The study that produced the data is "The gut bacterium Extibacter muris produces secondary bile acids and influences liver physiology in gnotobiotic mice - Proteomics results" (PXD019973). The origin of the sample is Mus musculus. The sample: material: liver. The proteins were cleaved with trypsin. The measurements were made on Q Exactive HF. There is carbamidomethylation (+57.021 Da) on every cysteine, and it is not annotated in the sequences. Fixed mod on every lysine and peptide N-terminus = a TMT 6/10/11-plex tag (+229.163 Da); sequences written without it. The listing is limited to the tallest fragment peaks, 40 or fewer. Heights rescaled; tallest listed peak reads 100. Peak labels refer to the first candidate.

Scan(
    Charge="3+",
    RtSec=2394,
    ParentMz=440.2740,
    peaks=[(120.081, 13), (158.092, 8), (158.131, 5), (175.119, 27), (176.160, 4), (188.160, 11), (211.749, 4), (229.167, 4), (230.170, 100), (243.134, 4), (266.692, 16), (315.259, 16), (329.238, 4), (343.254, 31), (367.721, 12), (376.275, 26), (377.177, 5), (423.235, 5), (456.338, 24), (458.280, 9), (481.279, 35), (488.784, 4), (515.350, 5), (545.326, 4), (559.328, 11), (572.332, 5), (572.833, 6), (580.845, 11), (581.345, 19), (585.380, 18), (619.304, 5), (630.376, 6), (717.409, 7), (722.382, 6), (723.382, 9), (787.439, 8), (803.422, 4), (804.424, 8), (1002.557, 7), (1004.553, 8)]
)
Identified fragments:
- tag ion, 230.170
- y2++, 266.692
- a1, 315.259
- b1, 343.254
- y4++, 367.721
- y1, 376.275
- y5-H2O++, 423.235
- b2, 456.338
- y6++, 488.784
- y2-NH3, 515.350
- b3, 585.380
- y3-NH3, 630.376
- y4-NH3, 717.409
- b5, 787.439
Top candidate: ILESDRK
Probability: 99%
Mods: only the fixed ones | Cleavages seen: 5 of 6 | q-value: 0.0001 | Protein: Carbamoyl-phosphate synthase [ammonia], mitochondrial (Cps1, Q8C196) | Taxon: Mus musculus | Stretches of unproven order: S4-D5